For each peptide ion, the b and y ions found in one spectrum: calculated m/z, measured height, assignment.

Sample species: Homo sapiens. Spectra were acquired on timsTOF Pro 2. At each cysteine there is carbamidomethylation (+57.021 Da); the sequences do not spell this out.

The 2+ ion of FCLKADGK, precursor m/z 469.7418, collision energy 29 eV
BEGIN PEAKS
{308.106, 44} <b2>
{319.161, 50} <y3>
{390.198, 10} <y4>
{421.190, 54} <b3>
{518.293, 100} <y5>
{631.377, 67} <y6>
{735.349, 38} <b6>
{791.408, 62} <y7>
END PEAKS

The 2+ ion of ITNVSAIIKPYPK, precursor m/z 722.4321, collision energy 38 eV
BEGIN PEAKS
{244.166, 45} <y2>
{329.182, 41} <b3>
{428.250, 50} <b4>
{504.282, 100} <y4>
{515.282, 38} <b5>
{586.320, 13} <b6>
{632.377, 43} <y5>
{699.404, 20} <b7>
{745.461, 83} <y6>
{858.545, 58} <y7>
{929.582, 9} <y8>
{1016.614, 43} <y9>
{1115.682, 9} <y10>
{1229.725, 13} <y11>
END PEAKS

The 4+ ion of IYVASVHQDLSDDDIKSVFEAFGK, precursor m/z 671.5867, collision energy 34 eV
BEGIN PEAKS
{277.155, 100} <b2>
{351.203, 23} <y3>
{422.240, 13} <y4>
{551.282, 43} <y5>
{563.319, 19} <y10++>
{678.346, 37} <y12++>
{698.351, 32} <y6>
{735.859, 18} <y13++>
{797.419, 35} <y7>
{836.397, 65} <b15++>
{884.451, 25} <y8>
{893.431, 8} <y16++>
{957.460, 28} <y17++>
{993.494, 34} <b18++>
{1012.546, 44} <y9>
{1025.990, 19} <y18++>
{1119.040, 42} <y20++>
{1125.630, 37} <y10>
{1154.558, 8} <y21++>
{1240.657, 37} <y11>
END PEAKS

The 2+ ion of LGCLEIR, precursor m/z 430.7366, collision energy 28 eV
BEGIN PEAKS
{288.203, 13} <y2>
{331.143, 32} <b3>
{417.246, 20} <y3>
{530.330, 100} <y4>
{573.270, 6} <b5>
{690.360, 26} <y5>
{747.382, 40} <y6>
END PEAKS

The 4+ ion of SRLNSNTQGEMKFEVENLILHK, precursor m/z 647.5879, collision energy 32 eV
BEGIN PEAKS
{284.172, 35} <y2>
{357.224, 68} <b3>
{387.199, 12} <b7++>
{397.256, 34} <y3>
{471.267, 12} <b4>
{510.340, 26} <y4>
{558.299, 51} <b5>
{623.424, 42} <y5>
{672.342, 42} <b6>
{737.467, 100} <y6>
{773.390, 9} <b7>
{843.948, 34} <y14++>
{866.509, 64} <y7>
{901.449, 19} <b8>
{958.501, 57} <y16++>
{965.578, 18} <y8>
{1094.620, 58} <y9>
{1218.553, 9} <b11>
{1241.689, 31} <y10>
{1369.784, 35} <y11>
END PEAKS

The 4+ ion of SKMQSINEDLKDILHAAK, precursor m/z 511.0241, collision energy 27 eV
BEGIN PEAKS
{347.175, 87} <b3>
{426.246, 16} <y4>
{539.330, 100} <y5>
{562.265, 37} <b5>
{562.327, 41} <y10++>
{626.848, 43} <y11++>
{652.414, 33} <y6>
{675.349, 30} <b6>
{683.870, 30} <y12++>
{767.441, 39} <y7>
{1008.620, 20} <y9>
{1033.462, 17} <b9>
{1366.733, 31} <y12>
END PEAKS

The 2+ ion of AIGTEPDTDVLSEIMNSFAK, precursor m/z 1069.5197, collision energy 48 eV
BEGIN PEAKS
{343.198, 64} <b4>
{365.218, 55} <y3>
{452.250, 60} <y4>
{472.240, 95} <b5>
{566.293, 15} <y5>
{684.320, 39} <b7>
{697.334, 100} <y6>
{810.418, 13} <y7>
{900.395, 72} <b9>
{939.460, 57} <y8>
{1026.492, 52} <y9>
{1112.547, 40} <b11>
{1139.577, 77} <y10>
{1238.645, 29} <y11>
{1454.720, 15} <y13>
{1666.799, 49} <y15>
END PEAKS

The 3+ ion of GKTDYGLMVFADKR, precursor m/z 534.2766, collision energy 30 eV
BEGIN PEAKS
{303.214, 100} <y2>
{368.211, 23} <y6++>
{402.198, 44} <b4>
{418.241, 33} <y3>
{433.707, 12} <b8++>
{433.731, 19} <y7++>
{483.242, 24} <b9++>
{489.278, 20} <y4>
{490.273, 39} <y8++>
{565.262, 28} <b5>
{600.316, 61} <y10++>
{622.283, 16} <b6>
{636.346, 36} <y5>
{708.353, 24} <y12++>
{735.367, 44} <b7>
{735.415, 22} <y6>
{866.408, 18} <b8>
{866.455, 7} <y7>
{965.476, 27} <b9>
{979.539, 16} <y8>
{1036.561, 32} <y9>
{1199.624, 34} <y10>
END PEAKS

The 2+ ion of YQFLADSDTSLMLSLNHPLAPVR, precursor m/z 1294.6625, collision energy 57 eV
BEGIN PEAKS
{371.240, 23} <y3>
{439.198, 45} <b3>
{442.277, 38} <y4>
{623.319, 79} <b5>
{652.414, 91} <y6>
{738.346, 36} <b6>
{789.473, 20} <y7>
{825.378, 23} <b7>
{1016.600, 46} <y9>
{1041.452, 71} <b9>
{1103.632, 52} <y10>
{1216.716, 54} <y11>
{1241.568, 100} <b11>
{1347.757, 23} <y12>
{1372.609, 45} <b12>
{1460.841, 18} <y13>
{1572.725, 39} <b14>
END PEAKS

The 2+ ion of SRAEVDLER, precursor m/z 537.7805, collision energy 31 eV
BEGIN PEAKS
{244.140, 21} <b2>
{417.246, 100} <y3>
{444.220, 28} <b4>
{532.273, 33} <y4>
{543.289, 31} <b5>
{631.341, 43} <y5>
{658.315, 86} <b6>
{760.384, 26} <y6>
{771.400, 11} <b7>
{831.421, 71} <y7>
{900.442, 49} <b8>
END PEAKS

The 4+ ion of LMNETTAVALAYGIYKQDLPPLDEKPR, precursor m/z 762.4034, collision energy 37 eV
BEGIN PEAKS
{359.175, 17} <b3>
{400.267, 65} <y3>
{427.740, 62} <y7++>
{476.267, 36} <y8++>
{529.309, 38} <y4>
{589.265, 30} <b5>
{854.473, 60} <y7>
{860.418, 36} <b8>
{951.526, 100} <y8>
{1058.575, 13} <y18++>
{1094.094, 32} <y19++>
{1179.637, 64} <y10>
{1229.671, 56} <y22++>
{1335.661, 13} <b13>
END PEAKS